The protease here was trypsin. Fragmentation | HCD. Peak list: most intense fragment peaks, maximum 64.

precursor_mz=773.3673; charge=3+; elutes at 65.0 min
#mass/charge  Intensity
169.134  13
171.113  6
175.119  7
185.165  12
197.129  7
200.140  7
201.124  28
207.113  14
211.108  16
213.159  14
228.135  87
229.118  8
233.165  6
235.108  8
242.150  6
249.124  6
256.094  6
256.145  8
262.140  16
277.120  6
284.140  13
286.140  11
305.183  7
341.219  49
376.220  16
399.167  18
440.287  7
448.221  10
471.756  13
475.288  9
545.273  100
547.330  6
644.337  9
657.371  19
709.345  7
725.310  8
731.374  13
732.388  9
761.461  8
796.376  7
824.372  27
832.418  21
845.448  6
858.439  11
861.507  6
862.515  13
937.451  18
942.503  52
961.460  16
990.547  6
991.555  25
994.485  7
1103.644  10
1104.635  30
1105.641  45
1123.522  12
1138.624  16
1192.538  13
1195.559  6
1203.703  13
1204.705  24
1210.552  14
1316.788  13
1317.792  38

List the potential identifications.
DLGMNHGVLGESFETSVPWDK 99%

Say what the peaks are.
201.124: a2 | 211.108: b2-H2O | 229.118: b2 | 262.140: y2 | 286.140: b3 | 399.167: b4-H2O | 448.221: y3 | 545.273: y4 | 644.337: y5 | 725.310: b7 | 731.374: y6 | 796.376: a8 | 824.372: b8 | 832.418: y7 | 937.451: b9 | 961.460: y8 | 994.485: b10 | 1123.522: b11 | 1192.538: b12-H2O | 1195.559: y10 | 1210.552: b12
Probably co-isolated: VQLVIETTLAVAGTK [z=2] - 228.135: b2 | 305.183: y3 | 341.219: b3 | 376.220: y4 | 440.287: b4 | 475.288: y5 | 861.507: y9 | 990.547: y10